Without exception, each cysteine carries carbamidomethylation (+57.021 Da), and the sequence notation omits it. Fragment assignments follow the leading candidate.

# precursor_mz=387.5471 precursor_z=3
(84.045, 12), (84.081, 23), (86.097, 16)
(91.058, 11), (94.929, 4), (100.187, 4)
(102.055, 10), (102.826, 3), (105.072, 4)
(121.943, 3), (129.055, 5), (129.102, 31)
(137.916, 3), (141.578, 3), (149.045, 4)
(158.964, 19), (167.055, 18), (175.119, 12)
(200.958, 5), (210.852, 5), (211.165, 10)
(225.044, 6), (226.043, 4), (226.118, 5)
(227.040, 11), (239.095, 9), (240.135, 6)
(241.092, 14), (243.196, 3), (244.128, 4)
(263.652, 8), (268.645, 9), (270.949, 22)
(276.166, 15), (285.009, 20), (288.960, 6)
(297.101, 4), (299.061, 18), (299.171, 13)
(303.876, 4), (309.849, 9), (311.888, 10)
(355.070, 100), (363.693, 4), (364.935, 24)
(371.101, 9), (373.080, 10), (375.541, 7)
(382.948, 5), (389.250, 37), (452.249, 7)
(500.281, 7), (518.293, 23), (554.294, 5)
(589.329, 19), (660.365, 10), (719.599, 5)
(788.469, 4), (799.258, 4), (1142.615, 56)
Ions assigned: y1 (175.119), y2 (276.166), y3 (389.250), y4 (518.293), y5 (589.329), y6 (660.365), y7 (788.469), y8 2+ (452.249), y4-H2O (500.281), b2-H2O (240.135), b5-H2O (554.294), a1 (102.055), imm. E-H2O (84.045), imm. K-NH3 (84.081), imm. L/I (86.097)
Candidate sequences:
1. EKDKAAEITR 99%
Modified residues: none
Error: -0.2 ppm
Intensity explained: 28%
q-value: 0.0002
Protein: Protein-disulfide isomerase (NCAV_1309, A0A2K5AS67)
Taxon: Candidatus Nitrosocaldus
Order not fixed by the main ion series: E1-K2

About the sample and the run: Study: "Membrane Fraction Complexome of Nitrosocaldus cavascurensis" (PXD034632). The specimen is from Candidatus Nitrosocaldus cavascurensis. Recorded for this sample: material: cell membrane fraction; medium: freshwater medium with 1 mM ammonium chloride and 1 mM pyruvate; setting: bioreactor batch culture at 68 °C, pH 7.0; extract: n-dodecyl-beta-D-maltoside solubilized membrane proteins, blue-native PAGE gel bands. Digested with trypsin. MS used: Q Exactive HF. Multiply charged fragments may be listed at their singly charged m/z, since the data were charge-deconvoluted.